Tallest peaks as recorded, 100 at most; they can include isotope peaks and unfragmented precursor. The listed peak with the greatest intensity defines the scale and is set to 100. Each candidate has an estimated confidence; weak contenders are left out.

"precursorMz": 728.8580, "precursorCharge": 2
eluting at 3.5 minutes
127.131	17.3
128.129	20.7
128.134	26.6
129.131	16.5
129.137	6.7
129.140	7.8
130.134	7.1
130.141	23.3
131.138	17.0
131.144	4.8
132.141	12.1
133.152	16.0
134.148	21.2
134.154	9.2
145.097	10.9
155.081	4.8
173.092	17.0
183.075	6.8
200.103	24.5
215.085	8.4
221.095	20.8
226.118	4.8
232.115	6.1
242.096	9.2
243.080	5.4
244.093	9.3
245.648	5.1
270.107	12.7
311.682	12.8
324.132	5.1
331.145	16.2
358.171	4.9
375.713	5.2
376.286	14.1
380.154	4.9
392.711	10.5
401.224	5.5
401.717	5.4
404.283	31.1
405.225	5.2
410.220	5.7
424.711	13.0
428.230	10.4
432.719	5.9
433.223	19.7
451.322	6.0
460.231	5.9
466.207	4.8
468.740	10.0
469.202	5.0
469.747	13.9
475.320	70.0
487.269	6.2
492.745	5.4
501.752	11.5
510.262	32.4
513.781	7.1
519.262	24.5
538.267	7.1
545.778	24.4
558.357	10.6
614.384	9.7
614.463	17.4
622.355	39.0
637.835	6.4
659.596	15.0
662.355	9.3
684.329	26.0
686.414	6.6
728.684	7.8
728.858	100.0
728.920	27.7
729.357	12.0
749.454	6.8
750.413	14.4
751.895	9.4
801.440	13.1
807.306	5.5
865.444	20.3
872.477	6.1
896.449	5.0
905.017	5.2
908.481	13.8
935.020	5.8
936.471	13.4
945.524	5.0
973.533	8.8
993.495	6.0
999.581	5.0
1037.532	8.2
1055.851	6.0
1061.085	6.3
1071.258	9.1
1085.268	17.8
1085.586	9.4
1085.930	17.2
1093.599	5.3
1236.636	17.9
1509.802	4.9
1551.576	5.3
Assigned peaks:
ion	m/z
reporter ion	127.13
reporter ion	128.13
reporter ion	128.13
reporter ion	129.13
reporter ion	129.14
reporter ion	129.14
reporter ion	130.13
reporter ion	130.14
reporter ion	131.14
reporter ion	131.14
reporter ion	132.14
reporter ion	133.15
reporter ion	134.15
reporter ion	134.15
y2	221.10
y3-H2O	331.15
a1	376.29
b1	404.28
b2	475.32
b3-CH4SO	558.36
b3	622.36
b4-CH4SO	686.41
precursor^2+	728.86
precursor^2+ isotope	729.36
b4	750.41
b5-CH4SO	801.44
b5	865.44
b6-CH4SO	872.48
a6	908.48
b6	936.47
b7-CH4SO	973.53
b7	1037.53
b9	1236.64
Proposed sequence: (tmtpro)-VAM(ox)QDATAQMA - 99%
Modified residues: a TMTpro tag on the N-terminus and oxidation on M3
Molecular formula: C53[13C]7H102N14[15N]2O21S2
Mass error: -0.5 ppm
Bonds covered: 8 of 10
Protein: Aconitate hydratase, mitochondrial (ACO2, Q99798)
Residues: 96-106
Neutral mass: 1455.701 Da
Order taken from the database: A8-Q9, M10-A11

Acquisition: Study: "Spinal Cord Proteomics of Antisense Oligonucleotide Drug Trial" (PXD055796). The specimen is from Homo sapiens. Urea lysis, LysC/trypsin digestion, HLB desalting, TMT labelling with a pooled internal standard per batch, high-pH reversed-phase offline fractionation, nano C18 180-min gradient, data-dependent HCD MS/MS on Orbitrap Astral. Experimental condition: run type: fraction series; material: spinal cord tissue; extract: high-pH reversed-phase peptide fraction; fraction: 49. The peptides come from proteins digested with trypsin. These are HCD spectra acquired on Orbitrap Astral.